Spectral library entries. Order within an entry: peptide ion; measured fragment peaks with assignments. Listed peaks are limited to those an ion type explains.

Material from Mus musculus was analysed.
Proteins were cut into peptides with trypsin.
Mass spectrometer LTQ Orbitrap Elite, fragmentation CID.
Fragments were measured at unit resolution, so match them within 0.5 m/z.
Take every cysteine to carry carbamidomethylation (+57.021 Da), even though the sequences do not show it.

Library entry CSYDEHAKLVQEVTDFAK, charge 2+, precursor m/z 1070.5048
m/z 365.19; y 338; label y3
m/z 743.44; y 329; label y13++
m/z 792.47; y 310; label b6 or y7-NH3
m/z 799.04; y 330; label y14-H2O++
m/z 808.05; y 746; label y14++
m/z 863.41; y 674; label b7
m/z 864.51; y 253; label b7 M+1
m/z 920.64; y 258; label y8-NH3
m/z 937.63; y 409; label y8
m/z 974.43; y 327; label b8-NH3
m/z 991.32; y 331; label b8
m/z 997.63; y 664; label b17++
m/z 1036.53; y 769; label y9
m/z 1037.60; y 400; label y9 M+1
m/z 1149.72; y 999; label y10
m/z 1150.68; y 480; label y10 M+1
m/z 1186.75; y 277; label b10-NH3
m/z 1203.78; y 532; label b10
m/z 1277.97; y 765; label y11
m/z 1279.03; y 425; label y11 M+1
m/z 1331.92; y 329; label y12-NH3 or b11
m/z 1348.79; y 508; label y12
m/z 1486.09; y 261; label y13
m/z 1560.00; y 252; label b13
m/z 1759.00; y 256; label b15-NH3
m/z 1760.06; y 247; label b15-NH3 M+1
m/z 1776.05; y 323; label b15
Reliability: 99%